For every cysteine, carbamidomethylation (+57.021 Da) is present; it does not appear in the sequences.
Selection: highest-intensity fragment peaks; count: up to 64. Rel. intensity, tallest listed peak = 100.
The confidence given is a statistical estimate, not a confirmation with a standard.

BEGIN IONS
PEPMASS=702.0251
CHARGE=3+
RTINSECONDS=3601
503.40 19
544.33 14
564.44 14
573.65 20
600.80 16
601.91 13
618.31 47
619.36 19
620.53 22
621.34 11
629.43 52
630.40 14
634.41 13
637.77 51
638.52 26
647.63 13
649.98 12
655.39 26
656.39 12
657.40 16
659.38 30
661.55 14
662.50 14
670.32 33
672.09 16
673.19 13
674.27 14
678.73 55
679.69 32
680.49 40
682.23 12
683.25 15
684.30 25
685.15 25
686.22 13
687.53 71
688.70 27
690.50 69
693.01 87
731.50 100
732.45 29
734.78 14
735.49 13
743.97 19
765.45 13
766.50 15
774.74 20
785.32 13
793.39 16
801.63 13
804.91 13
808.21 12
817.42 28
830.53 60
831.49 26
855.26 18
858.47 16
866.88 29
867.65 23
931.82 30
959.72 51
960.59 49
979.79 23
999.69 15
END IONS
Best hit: ANGEFDRLNQEVLDEVQK, 0.99
Formula: C89H142N26O33 | Calculated mass: 2103.0233 Da | Precursor mass error: +14.3 ppm | Bond coverage: 9 of 17 | Neutral mass: 2103.053 Da
Interpreted peaks:
* 503.40 = y4+
* 618.31 = y5+
* 731.50 = y6+
* 830.53 = y7+
* 959.72 = y8+
* 544.33 = y9++
* 931.82 = y15++
* 634.41 = b6+
* 573.65 = b10++
* 637.77 = b11++
* 687.53 = b12++
* 743.97 = b13++
* 801.63 = b14++
* 979.79 = b17++
* 678.73 = y17+++ or b12-H2O++
* 619.36 = y5+ iso1
* 732.45 = y6+ iso1
* 831.49 = y7+ iso1

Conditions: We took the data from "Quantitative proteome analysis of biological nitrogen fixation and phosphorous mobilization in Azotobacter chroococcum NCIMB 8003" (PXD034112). Recorded for this sample: organism: Azotobacter chroococcum; strain: NCIMB 8003; material: cells. Peptides were produced with trypsin as the protease. Note that the data were acquired on Orbitrap Fusion with CID fragmentation. Fragment m/z values are accurate only to about 0.5.